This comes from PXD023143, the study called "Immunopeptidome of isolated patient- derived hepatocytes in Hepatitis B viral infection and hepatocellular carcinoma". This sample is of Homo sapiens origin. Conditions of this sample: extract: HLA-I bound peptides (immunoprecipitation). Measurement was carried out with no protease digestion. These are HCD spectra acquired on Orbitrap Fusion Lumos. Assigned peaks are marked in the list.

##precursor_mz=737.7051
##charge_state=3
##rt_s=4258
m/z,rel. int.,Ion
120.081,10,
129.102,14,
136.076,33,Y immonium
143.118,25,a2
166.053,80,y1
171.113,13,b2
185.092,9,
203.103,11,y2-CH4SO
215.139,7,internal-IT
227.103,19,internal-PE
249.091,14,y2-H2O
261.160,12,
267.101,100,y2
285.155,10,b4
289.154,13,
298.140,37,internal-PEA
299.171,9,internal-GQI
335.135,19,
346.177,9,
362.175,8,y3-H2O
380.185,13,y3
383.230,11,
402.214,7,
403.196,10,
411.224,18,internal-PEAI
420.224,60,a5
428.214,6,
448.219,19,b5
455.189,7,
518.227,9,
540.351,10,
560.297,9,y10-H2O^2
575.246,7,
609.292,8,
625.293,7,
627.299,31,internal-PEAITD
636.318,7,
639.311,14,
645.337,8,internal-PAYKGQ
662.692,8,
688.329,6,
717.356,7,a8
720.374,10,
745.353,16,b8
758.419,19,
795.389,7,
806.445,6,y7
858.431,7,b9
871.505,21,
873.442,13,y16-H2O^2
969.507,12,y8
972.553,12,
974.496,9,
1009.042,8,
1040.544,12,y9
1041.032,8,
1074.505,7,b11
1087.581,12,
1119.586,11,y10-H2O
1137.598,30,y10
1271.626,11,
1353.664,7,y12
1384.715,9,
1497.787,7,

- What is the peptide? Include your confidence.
  1. GLGGYPEAITDPAYKGQILTM[+15.9949] (99%)

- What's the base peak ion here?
  mz=267.101; ion=y2; description=the last 2 residues (TM), charge 1+

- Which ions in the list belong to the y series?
  y1, y2, y3, y7, y8, y9, y10 and y12.

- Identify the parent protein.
  Carbamoyl-phosphate synthase [ammonia], mitochondrial (CPS1, P31327), residues 76 to 96.

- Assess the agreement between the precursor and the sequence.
  The computed m/z is 737.7049; the error is therefore +0.2 ppm.